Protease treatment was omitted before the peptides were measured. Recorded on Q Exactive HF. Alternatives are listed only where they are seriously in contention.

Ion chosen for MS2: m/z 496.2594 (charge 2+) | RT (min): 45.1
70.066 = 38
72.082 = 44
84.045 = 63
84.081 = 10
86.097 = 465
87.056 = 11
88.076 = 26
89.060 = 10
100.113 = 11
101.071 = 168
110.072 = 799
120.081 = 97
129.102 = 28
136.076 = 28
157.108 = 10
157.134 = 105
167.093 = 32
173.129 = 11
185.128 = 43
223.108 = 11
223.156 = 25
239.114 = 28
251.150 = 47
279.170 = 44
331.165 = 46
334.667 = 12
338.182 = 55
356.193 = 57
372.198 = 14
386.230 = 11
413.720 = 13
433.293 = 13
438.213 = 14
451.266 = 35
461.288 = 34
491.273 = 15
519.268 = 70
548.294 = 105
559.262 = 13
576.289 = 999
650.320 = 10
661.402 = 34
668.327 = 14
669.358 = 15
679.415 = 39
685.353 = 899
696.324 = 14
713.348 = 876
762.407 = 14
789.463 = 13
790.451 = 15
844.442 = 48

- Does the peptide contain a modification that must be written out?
  None to report.

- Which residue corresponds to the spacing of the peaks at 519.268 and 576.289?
  Delta = 57.021; match: glycine (G) (residue mass 57.021).

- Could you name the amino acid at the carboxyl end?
  Phenylalanine, written F.

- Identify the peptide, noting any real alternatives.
  RSGAFGHLF [99%]

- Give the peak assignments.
  86.097 = imm. L/I, 110.072 = imm. H, 120.081 = imm. F, 223.156 = int. HL-CO, 251.150 = int. HL, 279.170 = y2, 372.198 = b4, 413.720 = b8^2+, 491.273 = a5, 519.268 = b5, 548.294 = a6, 559.262 = b6-NH3, 576.289 = b6, 685.353 = a7, 696.324 = b7-NH3, 713.348 = b7

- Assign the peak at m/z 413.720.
  m/z 413.720 corresponds to b8^2+, i.e. the first 8 residues (RSGAFGHL), charge 2+.

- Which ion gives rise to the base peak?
  Assignment for m/z 576.289: b6, i.e. the first 6 residues (RSGAFG), charge 1+.